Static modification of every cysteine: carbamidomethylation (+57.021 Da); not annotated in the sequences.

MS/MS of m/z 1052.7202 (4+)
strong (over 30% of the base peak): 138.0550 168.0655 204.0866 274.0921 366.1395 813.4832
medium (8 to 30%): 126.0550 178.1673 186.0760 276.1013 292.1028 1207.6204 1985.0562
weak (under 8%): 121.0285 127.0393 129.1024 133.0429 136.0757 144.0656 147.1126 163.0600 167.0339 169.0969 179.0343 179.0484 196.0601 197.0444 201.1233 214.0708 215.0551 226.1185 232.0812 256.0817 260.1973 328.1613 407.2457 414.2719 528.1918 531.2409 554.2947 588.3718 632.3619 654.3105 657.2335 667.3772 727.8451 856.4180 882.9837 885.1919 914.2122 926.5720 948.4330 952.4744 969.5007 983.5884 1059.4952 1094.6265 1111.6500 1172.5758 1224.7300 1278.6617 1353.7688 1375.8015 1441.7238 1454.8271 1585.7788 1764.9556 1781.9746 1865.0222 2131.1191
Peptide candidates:
* NN[Glycan:HexNAc5Hex6Fuc1NeuAc1]VTEIQGIPGAASGLIK selected as M+1, probability 0.90
PTMs: an N-glycan of composition HexNAc5Hex6Fuc1NeuAc1 on N2
Formula: C170H284N28O93
Bonds covered: 10 of 17
Neutral mass: 4206.852 Da (M+1 peak)
Labelled peaks: y1-18 = 129.1024, ox HexNAc fragment = 138.0550, ox HexNAc fragment = 144.0656, y1 = 147.1126, ox HexNAc-2H2O = 168.0655, ox HexNAc-H2O = 186.0760, VT internal = 201.1233, ox HexNAc = 204.0866, PGA internal = 226.1185, y2 = 260.1973, ox NeuAc-H2O = 274.0921, ox NeuAc = 292.1028, b3 = 328.1613, ox HexHexNAc = 366.1395, y9(2+) = 407.2457, ox Hex2HexNAc = 528.1918, y6 = 588.3718, b6-17 = 654.3105, ox HexHexNAcNeuAc = 657.2335, y9 = 813.4832, b8 = 856.4180, y10 = 926.5720, b9-17 = 952.4744, b9 = 969.5007, y11 = 983.5884, y12-17 = 1094.6265, y12 = 1111.6500, y13 = 1224.7300, y14 = 1353.7688, y15 = 1454.8271, Y0 = 1781.9746, Y1 = 1985.0562, Y1+Fuc = 2131.1191

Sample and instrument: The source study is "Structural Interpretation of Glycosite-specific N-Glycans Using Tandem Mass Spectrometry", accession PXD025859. Recorded for this sample: organism: Mus musculus; material: brain; treatment: untreated; extract: C18 desalting, MAX then HILIC glycopeptide enrichment. The proteins were cleaved with trypsin. Spectra were recorded on Orbitrap Fusion Lumos using HCD fragmentation.